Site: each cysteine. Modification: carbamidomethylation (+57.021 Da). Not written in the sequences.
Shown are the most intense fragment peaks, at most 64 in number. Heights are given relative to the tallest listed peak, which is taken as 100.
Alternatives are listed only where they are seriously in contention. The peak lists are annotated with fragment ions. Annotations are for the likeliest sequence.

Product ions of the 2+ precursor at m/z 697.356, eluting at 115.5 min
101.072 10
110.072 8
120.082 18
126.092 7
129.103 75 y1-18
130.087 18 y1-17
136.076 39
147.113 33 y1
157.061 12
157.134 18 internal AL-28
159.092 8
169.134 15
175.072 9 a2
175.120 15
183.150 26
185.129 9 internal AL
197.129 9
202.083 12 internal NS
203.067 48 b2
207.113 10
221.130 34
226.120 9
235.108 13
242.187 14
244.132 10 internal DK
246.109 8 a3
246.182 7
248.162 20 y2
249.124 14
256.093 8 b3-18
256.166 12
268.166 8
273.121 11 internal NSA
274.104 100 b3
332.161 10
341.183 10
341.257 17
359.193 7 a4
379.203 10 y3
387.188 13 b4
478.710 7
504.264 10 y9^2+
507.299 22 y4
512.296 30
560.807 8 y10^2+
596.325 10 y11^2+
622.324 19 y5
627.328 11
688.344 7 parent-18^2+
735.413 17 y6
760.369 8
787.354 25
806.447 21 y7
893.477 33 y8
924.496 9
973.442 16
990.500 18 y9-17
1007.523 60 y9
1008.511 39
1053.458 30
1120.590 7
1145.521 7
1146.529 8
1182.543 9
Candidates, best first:
#1 SDALNSAIDKMTK (99%)
Modifications: none
Formula: C57H100N16O22S
Monoisotopic mass: 1392.6919 Da
Bond coverage: 11 of 12
Organism: Homo sapiens
Observed mass: 1392.697 Da

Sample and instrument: The sample was sourced from Homo sapiens. Sample conditions: material: cell line; strain: OVCA433. The peptides come from proteins digested with trypsin. Fragmentation = HCD.